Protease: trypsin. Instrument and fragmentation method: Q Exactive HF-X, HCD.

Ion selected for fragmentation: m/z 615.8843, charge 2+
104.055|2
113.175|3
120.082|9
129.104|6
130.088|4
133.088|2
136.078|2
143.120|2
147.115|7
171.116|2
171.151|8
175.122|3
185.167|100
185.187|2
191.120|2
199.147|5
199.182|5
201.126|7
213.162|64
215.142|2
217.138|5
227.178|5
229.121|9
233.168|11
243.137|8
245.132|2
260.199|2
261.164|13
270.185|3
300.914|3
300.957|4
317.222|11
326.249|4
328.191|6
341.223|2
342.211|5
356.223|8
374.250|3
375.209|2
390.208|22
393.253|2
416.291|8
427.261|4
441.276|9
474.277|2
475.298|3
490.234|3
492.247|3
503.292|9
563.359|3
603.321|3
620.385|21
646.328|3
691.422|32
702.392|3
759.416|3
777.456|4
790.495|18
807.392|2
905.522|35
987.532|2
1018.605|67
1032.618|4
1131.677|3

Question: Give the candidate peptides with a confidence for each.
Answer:
#1 VILDVAGFVGIK - 0.99

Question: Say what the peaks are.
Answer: 185.167 -> a2, 1018.605 -> y10, 213.162 -> b2, 905.522 -> y9, 691.422 -> y7, 620.385 -> y6, 790.495 -> y8, 317.222 -> y3, 120.082 -> immonium F, 441.276 -> b4, 229.121 -> int LD, 416.291 -> y4, 201.126 -> int LD-CO, 147.115 -> y1, 129.104 -> y1-H2O, 328.191 -> int LDV, 199.182 -> int IL-CO, 227.178 -> int IL, 326.249 -> b3, 130.088 -> y1-NH3, 270.185 -> int VGI, 563.359 -> y5, 171.116 -> int VA, 143.120 -> int VA-CO, 260.199 -> y2, 375.209 -> int VAGF

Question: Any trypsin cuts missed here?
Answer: Count: 0.

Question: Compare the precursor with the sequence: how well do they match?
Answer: +12.7 ppm, based on a calculated m/z of 615.8765.

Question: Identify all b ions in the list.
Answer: b2, b3 and b4.

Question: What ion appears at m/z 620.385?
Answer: Ion y6 is the peak at m/z 620.385: the last 6 residues (GFVGIK), charge 1+.